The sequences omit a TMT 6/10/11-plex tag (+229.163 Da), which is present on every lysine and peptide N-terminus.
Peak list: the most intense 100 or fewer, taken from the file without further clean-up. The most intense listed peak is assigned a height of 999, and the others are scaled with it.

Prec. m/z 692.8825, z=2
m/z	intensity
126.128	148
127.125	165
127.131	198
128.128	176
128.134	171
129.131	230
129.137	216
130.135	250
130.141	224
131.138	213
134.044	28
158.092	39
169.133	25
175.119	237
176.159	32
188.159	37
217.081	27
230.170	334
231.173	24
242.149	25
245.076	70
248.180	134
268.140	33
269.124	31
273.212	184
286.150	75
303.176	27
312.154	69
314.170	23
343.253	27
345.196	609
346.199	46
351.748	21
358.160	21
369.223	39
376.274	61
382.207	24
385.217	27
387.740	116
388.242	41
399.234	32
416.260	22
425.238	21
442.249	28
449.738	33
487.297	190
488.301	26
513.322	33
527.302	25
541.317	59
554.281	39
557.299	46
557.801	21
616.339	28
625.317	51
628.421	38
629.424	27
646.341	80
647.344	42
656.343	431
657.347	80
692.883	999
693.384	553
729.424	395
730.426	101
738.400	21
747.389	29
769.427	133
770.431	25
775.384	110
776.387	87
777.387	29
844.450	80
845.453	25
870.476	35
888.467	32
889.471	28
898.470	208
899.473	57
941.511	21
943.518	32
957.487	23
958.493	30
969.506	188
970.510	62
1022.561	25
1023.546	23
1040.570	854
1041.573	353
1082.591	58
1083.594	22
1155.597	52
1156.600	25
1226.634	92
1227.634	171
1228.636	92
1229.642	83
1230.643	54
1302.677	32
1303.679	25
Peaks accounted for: y1 +R (175.12) | y2 +Q (303.18) | y3 +L (416.26) | y4 +A (487.30) | y5 +E (616.34) | y6 +L (729.42) | y7 +D (844.45) | y8 +V (943.52) | y9 +P (1040.57) | b1 +D (345.20) | b2 +P (442.25) | b3 +V (541.32) | b4 +D (656.34) | b5 +L (769.43) | b6 +E (898.47) | b7 +A (969.51) | b8 +L (1082.59) | y1-NH3 (158.09) | y2-NH3 (286.15) | y3-NH3 (399.23) | y9-H2O (1022.56) | y9-NH3 (1023.55) | a3 (513.32) | a6 (870.48) | a7 (941.51) | precursor^2 (692.88) | internal-LQ (242.15) | internal-PVD (312.15) | internal-LEA (314.17) | internal-DLE (358.16) | internal-PVDL (425.24) | internal-PVDLE (554.28) | internal-PVDLEA (625.32) | cleaved tag (230.17) | tag reporter (126.13) | tag reporter (127.13) | tag reporter (127.13) | tag reporter (128.13) | tag reporter (128.13) | tag reporter (129.13) | tag reporter (129.14) | tag reporter (130.14) | tag reporter (130.14) | tag reporter (131.14) | cleaved tag 13C (231.17) | b1 13C (346.20) | y4 13C (488.30) | b4 13C (657.35) | precursor^2 13C (693.38) | y6 13C (730.43) | b5 13C (770.43) | y7 13C (845.45) | b6 13C (899.47) | b7 13C (970.51) | y9 13C (1041.57) | b8 13C (1083.59)
What it could be:
1. DPVDLEALQR 0.99
PTMs: only the fixed ones; Molecular formula: C57[13C]4H102N15[15N]O20; Precursor mass error: -4.1 ppm; Bond coverage: 9 of 9; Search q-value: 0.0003; Protein: Cytoplasmic tRNA 2-thiolation protein 2 (Ctu2, Q9VIV3); Protein's organism: Drosophila melanogaster; Order taken from the database: none

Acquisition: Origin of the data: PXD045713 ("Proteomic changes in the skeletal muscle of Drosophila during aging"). The sample is from Drosophila melanogaster. Thoraces (50 per sample) homogenised in 8 M urea, LysC/trypsin digestion, TMT 10-plex labelling, pooled, basic pH reverse-phase fractionation, acidic pH C18 nanoLC-MS/MS on Orbitrap Fusion, data-dependent HCD. Conditions of this sample: run type: fraction series; strain: w1118; material: thorax (skeletal muscle), male; mixed conditions: age 1 week and 8 weeks; fraction: 4. enzyme=trypsin. The measurements used Orbitrap Fusion as the mass spectrometer and HCD for fragmentation.